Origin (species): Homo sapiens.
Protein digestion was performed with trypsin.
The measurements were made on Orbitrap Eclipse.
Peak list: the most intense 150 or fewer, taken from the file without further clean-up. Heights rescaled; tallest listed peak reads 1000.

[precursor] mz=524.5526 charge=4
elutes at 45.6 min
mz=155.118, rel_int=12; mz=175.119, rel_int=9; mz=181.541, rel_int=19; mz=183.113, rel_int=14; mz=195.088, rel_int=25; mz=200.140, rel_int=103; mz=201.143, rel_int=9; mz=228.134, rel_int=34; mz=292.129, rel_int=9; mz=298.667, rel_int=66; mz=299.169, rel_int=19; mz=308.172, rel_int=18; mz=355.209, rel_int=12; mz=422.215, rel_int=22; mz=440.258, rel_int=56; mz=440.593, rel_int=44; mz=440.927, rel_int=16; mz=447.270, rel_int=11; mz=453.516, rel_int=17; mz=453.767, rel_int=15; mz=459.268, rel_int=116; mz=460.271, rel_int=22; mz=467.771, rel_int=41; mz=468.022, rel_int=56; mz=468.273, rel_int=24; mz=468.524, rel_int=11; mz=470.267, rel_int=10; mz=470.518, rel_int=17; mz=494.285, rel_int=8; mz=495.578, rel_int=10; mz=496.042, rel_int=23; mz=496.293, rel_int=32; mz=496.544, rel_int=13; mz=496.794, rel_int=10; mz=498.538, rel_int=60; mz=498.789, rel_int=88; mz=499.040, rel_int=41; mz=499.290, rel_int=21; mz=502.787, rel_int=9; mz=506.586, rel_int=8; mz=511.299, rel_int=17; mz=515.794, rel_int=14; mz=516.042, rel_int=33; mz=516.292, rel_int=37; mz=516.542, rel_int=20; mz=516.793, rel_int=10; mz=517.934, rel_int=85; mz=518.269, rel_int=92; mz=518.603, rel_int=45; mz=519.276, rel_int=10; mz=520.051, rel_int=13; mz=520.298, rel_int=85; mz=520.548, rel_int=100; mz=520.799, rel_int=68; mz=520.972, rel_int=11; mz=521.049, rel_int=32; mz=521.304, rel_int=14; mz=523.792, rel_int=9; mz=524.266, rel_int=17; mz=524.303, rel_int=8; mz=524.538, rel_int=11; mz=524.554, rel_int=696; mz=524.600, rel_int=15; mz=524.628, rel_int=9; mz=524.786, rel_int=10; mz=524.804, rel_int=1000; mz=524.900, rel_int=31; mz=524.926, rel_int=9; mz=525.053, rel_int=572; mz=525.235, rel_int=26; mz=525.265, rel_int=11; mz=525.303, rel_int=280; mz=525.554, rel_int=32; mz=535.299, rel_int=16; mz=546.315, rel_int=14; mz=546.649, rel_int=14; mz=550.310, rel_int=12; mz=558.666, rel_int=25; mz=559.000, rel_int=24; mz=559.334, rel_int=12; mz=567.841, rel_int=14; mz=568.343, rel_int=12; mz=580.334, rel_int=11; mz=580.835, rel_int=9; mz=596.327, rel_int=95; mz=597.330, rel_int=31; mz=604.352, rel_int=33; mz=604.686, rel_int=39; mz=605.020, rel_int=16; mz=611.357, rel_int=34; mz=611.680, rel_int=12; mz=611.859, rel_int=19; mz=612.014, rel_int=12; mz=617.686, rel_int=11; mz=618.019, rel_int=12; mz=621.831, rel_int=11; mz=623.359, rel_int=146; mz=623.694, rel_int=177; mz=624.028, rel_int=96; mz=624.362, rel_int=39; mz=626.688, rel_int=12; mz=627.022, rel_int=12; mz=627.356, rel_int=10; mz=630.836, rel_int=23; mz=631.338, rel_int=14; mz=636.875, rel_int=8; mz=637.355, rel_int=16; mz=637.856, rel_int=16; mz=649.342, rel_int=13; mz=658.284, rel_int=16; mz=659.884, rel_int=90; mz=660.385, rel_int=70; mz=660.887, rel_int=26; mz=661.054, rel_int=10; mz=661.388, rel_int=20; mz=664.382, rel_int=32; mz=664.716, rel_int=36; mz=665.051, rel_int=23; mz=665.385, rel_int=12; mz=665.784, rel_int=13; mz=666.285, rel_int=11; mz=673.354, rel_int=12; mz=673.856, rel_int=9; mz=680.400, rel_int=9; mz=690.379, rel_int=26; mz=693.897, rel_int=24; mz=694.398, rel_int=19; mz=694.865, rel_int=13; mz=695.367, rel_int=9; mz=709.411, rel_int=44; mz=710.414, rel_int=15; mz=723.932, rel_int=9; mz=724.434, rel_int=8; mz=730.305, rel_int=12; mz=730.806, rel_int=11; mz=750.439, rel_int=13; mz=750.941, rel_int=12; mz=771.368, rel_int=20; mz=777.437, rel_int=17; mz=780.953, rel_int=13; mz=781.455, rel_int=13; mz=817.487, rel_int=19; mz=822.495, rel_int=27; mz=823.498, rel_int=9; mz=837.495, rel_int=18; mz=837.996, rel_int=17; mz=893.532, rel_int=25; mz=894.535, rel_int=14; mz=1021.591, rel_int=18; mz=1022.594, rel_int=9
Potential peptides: {"NLGHLNKPSIQALIHGLNR": 0.99}
PTMs: none
Calculated monoisotopic mass: 2094.1810 Da
Bond coverage: 16 of 18
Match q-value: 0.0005
From protein: 26S proteasome non-ATPase regulatory subunit 14 (PSMD14, O00487)
Location: 180-198
Organism: Homo sapiens
Observed mass: 2094.181 Da
Specificity: one end was not made by the enzyme
Labelled peaks: 175.12 -> y1; 459.27 -> y4; 596.33 -> y5; 298.67 -> y5^2; 709.41 -> y6; 355.21 -> y6^2; 822.50 -> y7; 893.53 -> y8; 447.27 -> y8^2; 1021.59 -> y9; 511.30 -> y9^2; 567.84 -> y10^2; 611.36 -> y11^2; 659.88 -> y12^2; 440.26 -> y12^3; 723.93 -> y13^2; 780.95 -> y14^2; 520.97 -> y14^3; 837.50 -> y15^2; 558.67 -> y15^3; 604.35 -> y16^3; 453.52 -> y16^4; 623.36 -> y17^3; 467.77 -> y17^4; 661.05 -> y18^3; 496.04 -> y18^4; 228.13 -> b2; 422.22 -> b4; 535.30 -> b5; 649.34 -> b6; 777.44 -> b7; 637.36 -> b12^2; 693.90 -> b13^2; 750.44 -> b14^2; 546.32 -> b15^3; 502.79 -> y9-NH3^2; 518.27 -> b5-NH3; 200.14 -> a2; 520.05 -> precursor-H2O^4; 520.30 -> precursor-NH3^4; 524.55 -> precursor^4; 195.09 -> int. GH; 308.17 -> int. LGH; 201.14 -> a2 isotope; 299.17 -> y5^2 isotope; 440.59 -> y12^3 isotope; 440.93 -> y12^3 2nd isotope; 453.77 -> y16^4 isotope; 460.27 -> y4 isotope; 468.02 -> y17^4 isotope; 468.27 -> y17^4 2nd isotope; 468.52 -> y17^4 3rd isotope; 496.29 -> y18^4 isotope; 496.54 -> y18^4 2nd isotope; 496.79 -> y18^4 3rd isotope; 519.28 -> b5-NH3 isotope; 520.55 -> precursor-NH3^4 isotope; 520.80 -> precursor-NH3^4 2nd isotope; 521.05 -> precursor-NH3^4 3rd isotope; 521.30 -> y14^3 isotope; 546.65 -> b15^3 isotope; 559.00 -> y15^3 isotope; 559.33 -> y15^3 2nd isotope; 568.34 -> y10^2 isotope; 597.33 -> y5 isotope; 604.69 -> y16^3 isotope; 605.02 -> y16^3 2nd isotope; 611.86 -> y11^2 isotope; 623.69 -> y17^3 isotope; 624.03 -> y17^3 2nd isotope; 624.36 -> y17^3 3rd isotope; 637.86 -> b12^2 isotope; 660.39 -> y12^2 isotope; 660.89 -> y12^2 2nd isotope; 661.39 -> y18^3 isotope; 694.40 -> b13^2 isotope; 710.41 -> y6 isotope; 724.43 -> y13^2 isotope; 750.94 -> b14^2 isotope; 781.46 -> y14^2 isotope; 823.50 -> y7 isotope; 838.00 -> y15^2 isotope; 894.54 -> y8 isotope; 1022.59 -> y9 isotope